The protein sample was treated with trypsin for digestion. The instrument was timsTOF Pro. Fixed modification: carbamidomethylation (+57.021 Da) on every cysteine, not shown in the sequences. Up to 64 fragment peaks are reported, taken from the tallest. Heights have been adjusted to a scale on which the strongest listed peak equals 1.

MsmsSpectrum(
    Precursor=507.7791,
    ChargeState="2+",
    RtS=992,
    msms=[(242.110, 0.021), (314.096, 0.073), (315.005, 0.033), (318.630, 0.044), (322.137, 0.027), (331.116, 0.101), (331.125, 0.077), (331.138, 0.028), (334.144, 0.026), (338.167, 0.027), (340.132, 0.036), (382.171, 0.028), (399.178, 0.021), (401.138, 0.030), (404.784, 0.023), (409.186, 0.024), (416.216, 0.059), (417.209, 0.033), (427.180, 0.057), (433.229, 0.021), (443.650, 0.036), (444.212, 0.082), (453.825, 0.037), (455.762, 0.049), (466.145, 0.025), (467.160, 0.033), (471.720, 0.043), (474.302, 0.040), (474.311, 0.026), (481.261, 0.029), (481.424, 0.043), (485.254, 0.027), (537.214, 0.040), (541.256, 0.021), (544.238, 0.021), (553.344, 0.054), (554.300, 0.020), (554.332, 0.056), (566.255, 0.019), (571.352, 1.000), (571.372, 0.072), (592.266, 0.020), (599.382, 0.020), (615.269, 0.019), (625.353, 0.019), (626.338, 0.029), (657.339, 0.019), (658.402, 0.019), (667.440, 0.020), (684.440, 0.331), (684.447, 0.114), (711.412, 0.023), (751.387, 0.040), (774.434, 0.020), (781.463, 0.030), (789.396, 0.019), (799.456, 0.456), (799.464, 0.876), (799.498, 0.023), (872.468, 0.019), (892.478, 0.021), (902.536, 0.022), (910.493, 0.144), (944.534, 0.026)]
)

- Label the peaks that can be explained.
  y4 at 474.30; y5 at 571.35; y6 at 684.44; y7 at 799.46; b3 at 331.13; b4 at 444.21; b5 at 541.26; y5-H2O at 553.34; y5-NH3 at 554.33; y7-H2O at 781.46; y8-NH3 at 910.49; y8-NH3^2 at 455.76; b3-NH3 at 314.10; b4-NH3 at 427.18; a4 at 416.22

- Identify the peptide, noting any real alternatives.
  SQDLPSIVR
Conf.: 0.99